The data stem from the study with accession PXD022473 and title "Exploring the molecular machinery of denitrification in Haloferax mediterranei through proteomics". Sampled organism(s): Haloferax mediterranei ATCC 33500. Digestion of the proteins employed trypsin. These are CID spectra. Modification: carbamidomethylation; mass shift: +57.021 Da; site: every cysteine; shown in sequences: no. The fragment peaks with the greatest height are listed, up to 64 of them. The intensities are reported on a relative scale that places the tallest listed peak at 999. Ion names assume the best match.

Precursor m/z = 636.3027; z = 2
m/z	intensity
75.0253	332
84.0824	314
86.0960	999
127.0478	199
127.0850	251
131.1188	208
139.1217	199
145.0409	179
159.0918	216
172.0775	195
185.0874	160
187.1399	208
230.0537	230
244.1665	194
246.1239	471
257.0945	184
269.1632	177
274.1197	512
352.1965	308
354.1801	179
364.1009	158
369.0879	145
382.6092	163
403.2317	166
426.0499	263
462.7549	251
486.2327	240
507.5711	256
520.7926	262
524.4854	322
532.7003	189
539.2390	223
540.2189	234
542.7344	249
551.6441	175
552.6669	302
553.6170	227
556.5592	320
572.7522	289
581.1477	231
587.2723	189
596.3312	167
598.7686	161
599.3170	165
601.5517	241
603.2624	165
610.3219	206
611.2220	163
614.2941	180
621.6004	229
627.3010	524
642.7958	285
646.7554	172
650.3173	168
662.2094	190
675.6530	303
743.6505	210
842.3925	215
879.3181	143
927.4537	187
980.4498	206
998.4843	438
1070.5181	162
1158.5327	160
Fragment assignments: 486.2327 is y5, 599.3170 is y6, 842.3925 is y8, 998.4843 is y10, 1158.5327 is y11, 274.1197 is b2, 246.1239 is a2, 627.3010 is prec-H2O(2+), 352.1965 is int LHT, 86.0960 is imm. L/I
Candidate peptides:
* LCGVDQLHTGTA (prob. 0.65)
Neutral mass: 1270.591 Da